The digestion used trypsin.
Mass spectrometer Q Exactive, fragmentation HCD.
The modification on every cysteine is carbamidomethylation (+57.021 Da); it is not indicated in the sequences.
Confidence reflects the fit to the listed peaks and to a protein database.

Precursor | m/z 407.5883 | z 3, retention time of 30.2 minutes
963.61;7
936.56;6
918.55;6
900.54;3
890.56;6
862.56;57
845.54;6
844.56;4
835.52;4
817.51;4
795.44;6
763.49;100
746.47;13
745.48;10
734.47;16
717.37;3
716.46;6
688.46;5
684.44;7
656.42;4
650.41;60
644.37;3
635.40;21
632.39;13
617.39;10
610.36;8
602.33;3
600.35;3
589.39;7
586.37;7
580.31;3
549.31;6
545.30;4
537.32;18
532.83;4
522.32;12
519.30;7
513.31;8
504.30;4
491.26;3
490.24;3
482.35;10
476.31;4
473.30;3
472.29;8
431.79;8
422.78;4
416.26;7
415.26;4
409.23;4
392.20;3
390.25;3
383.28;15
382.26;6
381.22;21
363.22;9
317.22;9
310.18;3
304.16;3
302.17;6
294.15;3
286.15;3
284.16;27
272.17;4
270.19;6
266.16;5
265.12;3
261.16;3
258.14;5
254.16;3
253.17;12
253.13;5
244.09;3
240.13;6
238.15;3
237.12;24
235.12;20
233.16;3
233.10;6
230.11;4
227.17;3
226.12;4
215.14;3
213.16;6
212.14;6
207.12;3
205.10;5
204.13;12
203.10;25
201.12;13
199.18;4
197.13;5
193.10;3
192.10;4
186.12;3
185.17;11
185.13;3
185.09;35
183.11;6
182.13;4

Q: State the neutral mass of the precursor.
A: The m/z less the proton mass (1.00728), all multiplied by 3, is 1219.743 Da.

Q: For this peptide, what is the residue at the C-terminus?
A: Lysine, i.e. K.

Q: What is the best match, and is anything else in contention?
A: GVTTVLLRPHK (99%)

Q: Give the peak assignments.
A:
b3-H2O	240.13
b3	258.14
internal-VTT-H2O	284.16
internal-VTT	302.17
y3-H2O	363.22
y3	381.22
internal-LLR	383.28
internal-TTVL	415.26
y7²⁺	431.79
y8-H2O²⁺	473.30
internal-LRPH	504.30
y9²⁺	532.83
y4	537.32
y5	650.41
y6-NH3	746.47
y6	763.49
y7-NH3	845.54
y7	862.56
y8	963.61

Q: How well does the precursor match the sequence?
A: The m/z calculates to 407.5873, so the error is +2.4 ppm.

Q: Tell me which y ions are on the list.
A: y3, y4, y5, y6, y7, y8 and y9.

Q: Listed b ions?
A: b3.

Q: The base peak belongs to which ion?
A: m/z 763.49 is y6: the last 6 residues (LLRPHK), charge 1+.